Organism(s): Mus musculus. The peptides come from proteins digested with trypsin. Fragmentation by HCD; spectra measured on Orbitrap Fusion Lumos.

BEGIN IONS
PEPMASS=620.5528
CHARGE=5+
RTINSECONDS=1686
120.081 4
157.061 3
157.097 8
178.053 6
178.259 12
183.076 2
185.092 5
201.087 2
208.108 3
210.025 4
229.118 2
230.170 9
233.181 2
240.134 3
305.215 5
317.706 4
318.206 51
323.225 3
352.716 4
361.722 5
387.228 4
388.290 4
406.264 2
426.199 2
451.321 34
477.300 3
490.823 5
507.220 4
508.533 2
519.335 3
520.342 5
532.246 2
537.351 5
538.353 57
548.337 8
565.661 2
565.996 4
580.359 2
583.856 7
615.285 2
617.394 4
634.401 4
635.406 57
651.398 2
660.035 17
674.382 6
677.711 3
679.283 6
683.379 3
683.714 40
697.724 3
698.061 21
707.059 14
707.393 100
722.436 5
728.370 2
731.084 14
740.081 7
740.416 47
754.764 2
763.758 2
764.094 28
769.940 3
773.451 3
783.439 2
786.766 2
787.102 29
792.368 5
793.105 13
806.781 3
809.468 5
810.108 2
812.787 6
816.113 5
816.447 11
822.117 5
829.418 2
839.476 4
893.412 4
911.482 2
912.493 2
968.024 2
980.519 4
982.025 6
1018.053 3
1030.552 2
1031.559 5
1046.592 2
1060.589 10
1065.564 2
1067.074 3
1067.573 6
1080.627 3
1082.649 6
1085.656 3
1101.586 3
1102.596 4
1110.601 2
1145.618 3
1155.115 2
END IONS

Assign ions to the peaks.
451.321,y1
538.353,y2
635.406,y3
318.206,y3++
722.436,y4
361.722,y4++
809.468,y5
406.264,b1
477.300,b2
548.337,b3
490.823,b4++
519.335,b5++
583.856,b6++
769.940,b10++
565.661,b11+++
660.035,b14+++
683.714,b15+++
1060.589,b16++
707.393,b16+++
740.416,b17+++
764.094,b18+++
793.105,b19+++
822.117,b20+++
617.394,y3-H2O
352.716,y4-H2O++
839.476,b11-NH3++
520.342,a3
157.097,int SP-CO
183.076,int EA-H2O
185.092,int SP
201.087,int EA
426.199,int PGEAA
305.215,whole tag
565.996,b11+++ isotope

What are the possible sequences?
[TMTpro]-TAAK[TMTpro]GEATAERPGEAAVASSPSK[TMTpro] (0.99)

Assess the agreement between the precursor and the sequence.
The calculated m/z equals 620.5511; accordingly, the error equals +2.8 ppm.